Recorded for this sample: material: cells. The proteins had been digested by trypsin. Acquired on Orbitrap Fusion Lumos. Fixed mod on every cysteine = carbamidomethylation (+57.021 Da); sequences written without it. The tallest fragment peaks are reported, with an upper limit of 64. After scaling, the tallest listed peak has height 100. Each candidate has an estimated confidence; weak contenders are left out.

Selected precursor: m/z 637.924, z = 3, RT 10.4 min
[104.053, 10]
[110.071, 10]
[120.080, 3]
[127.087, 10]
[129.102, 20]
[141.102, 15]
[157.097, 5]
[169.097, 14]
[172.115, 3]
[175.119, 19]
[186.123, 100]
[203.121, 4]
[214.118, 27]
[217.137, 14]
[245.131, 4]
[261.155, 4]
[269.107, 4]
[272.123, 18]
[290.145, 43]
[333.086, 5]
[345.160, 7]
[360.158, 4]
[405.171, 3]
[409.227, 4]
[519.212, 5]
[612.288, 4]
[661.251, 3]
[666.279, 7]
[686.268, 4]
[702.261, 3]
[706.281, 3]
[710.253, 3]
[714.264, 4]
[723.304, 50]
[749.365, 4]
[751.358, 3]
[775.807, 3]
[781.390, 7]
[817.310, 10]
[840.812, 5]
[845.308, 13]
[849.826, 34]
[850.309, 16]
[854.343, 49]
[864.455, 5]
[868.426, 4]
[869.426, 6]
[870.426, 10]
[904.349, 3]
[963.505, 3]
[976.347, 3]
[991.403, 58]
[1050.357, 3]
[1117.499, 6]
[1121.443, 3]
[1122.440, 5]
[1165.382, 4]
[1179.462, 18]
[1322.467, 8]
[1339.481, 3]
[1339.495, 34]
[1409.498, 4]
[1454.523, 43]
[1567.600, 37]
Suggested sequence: NVMLDCGMHMGFNDDR
Confidence: firm, 99%
Runners-up: none
Calculated mass: 1910.7532 Da
Explained intensity: 72%
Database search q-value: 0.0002
Measured neutral mass: 1910.750 Da
Order taken from the database: N1-V2
Ion assignments:
[104.053, 10] "M immonium"
[110.071, 10] "H immonium"
[120.080, 3] "F immonium"
[127.087, 10] "?"
[129.102, 20] "?"
[141.102, 15] "?"
[157.097, 5] "?"
[169.097, 14] "?"
[172.115, 3] "?"
[175.119, 19] "y_1"
[186.123, 100] "a_2"
[203.121, 4] "?"
[214.118, 27] "b_2"
[217.137, 14] "ML-CO internal"
[245.131, 4] "ML internal"
[261.155, 4] "?"
[269.107, 4] "MH internal"
[272.123, 18] "?"
[290.145, 43] "y_2"
[333.086, 5] "DCG internal"
[345.160, 7] "b_3"
[360.158, 4] "MLD internal"
[405.171, 3] "y_3"
[409.227, 4] "?"
[519.212, 5] "y_4"
[612.288, 4] "?"
[661.251, 3] "y_11-H2O++"
[666.279, 7] "y_5"
[686.268, 4] "?"
[702.261, 3] "?"
[706.281, 3] "y_6-NH3"
[710.253, 3] "?"
[714.264, 4] "?"
[723.304, 50] "y_6"
[749.365, 4] "?"
[751.358, 3] "?"
[775.807, 3] "?"
[781.390, 7] "?"
[817.310, 10] "?"
[840.812, 5] "?"
[845.308, 13] "?"
[849.826, 34] "y_14++"
[850.309, 16] "?"
[854.343, 49] "y_7"
[864.455, 5] "?"
[868.426, 4] "?"
[869.426, 6] "?"
[870.426, 10] "?"
[904.349, 3] "?"
[963.505, 3] "?"
[976.347, 3] "?"
[991.403, 58] "y_8"
[1050.357, 3] "?"
[1117.499, 6] "?"
[1121.443, 3] "?"
[1122.440, 5] "y_9"
[1165.382, 4] "?"
[1179.462, 18] "y_10"
[1322.467, 8] "y_11-NH3"
[1339.481, 3] "?"
[1339.495, 34] "y_11"
[1409.498, 4] "?"
[1454.523, 43] "y_12"
[1567.600, 37] "y_13"